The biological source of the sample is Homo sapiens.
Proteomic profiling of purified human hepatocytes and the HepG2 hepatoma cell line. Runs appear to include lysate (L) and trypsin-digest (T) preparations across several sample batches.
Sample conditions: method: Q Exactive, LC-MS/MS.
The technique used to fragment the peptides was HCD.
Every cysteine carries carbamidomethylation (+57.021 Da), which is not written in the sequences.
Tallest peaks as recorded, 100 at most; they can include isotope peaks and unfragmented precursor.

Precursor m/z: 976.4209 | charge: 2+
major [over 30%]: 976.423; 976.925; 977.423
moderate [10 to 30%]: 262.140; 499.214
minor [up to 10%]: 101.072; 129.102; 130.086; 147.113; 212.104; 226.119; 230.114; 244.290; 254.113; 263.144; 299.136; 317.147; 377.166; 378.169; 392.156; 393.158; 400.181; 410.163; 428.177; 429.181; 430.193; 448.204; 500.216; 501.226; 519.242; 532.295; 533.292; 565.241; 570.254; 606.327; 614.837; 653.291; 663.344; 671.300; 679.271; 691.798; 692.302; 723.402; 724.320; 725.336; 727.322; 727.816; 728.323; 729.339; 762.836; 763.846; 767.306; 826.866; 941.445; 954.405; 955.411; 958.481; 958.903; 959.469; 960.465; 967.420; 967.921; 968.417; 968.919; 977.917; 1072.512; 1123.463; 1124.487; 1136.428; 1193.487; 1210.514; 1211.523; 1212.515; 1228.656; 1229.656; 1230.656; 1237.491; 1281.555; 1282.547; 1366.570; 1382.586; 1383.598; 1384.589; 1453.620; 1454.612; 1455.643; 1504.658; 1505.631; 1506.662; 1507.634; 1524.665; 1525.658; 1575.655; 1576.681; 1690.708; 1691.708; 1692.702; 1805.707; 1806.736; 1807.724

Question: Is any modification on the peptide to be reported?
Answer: Yes. Present: cyclisation to pyroglutamate on the N-terminus.

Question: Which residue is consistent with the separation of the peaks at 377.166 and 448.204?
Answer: For a gap of 71.038, the match is alanine (A), with residue mass 71.037.

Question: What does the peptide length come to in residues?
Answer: 19 residues long.

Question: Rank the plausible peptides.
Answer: [-17.0265]-QSTQAATASSRNSCAADDK
Confidence: very strong, 99%
Close rivals: none

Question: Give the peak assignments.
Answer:
  147.113 y1
  262.140 y2
  377.166 y3
  448.204 y4
  519.242 y5
  679.271 y6
  1123.463 y10
  1210.514 y11
  1281.555 y12
  1382.586 y13
  691.798 y13^2
  1453.620 y14
  727.322 y14^2
  1524.665 y15
  762.836 y15^2
  826.866 y16^2
  428.177 b4
  499.214 b5
  570.254 b6
  671.300 b7
  1072.512 b11
  1504.658 b15
  1575.655 b16
  1690.708 b17
  1805.707 b18
  129.102 y1-H2O
  130.086 y1-NH3
  430.193 y4-H2O
  501.226 y5-H2O
  1193.487 y11-NH3
  1506.662 y15-H2O
  1507.634 y15-NH3
  410.163 b4-H2O
  653.291 b7-H2O
  724.320 b8-H2O
  400.181 a4
  967.420 precursor-H2O^2
  967.921 precursor-NH3^2
  976.423 precursor^2
  212.104 int. TQ-H2O
  230.114 int. TQ
  299.136 int. STQ-H2O
  317.147 int. STQ
  101.072 imm. Q
  263.144 y2+i
  378.169 y3+i
  429.181 b4+i
  500.216 b5+i
  692.302 y13^2+i
  968.417 precursor-NH3^2+i
  968.919 precursor-NH3^2+2i
  976.925 precursor^2+i
  977.423 precursor^2+2i
  977.917 precursor^2+3i
  1211.523 y11+i
  1282.547 y12+i
  1383.598 y13+i
  1384.589 y13+2i
  1454.612 y14+i
  1525.658 y15+i
  1691.708 b17+i
  1692.702 b17+2i

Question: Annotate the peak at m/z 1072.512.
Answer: m/z 1072.512 is due to b11, that is, the first 11 residues (QSTQAATASSR), charge 1+.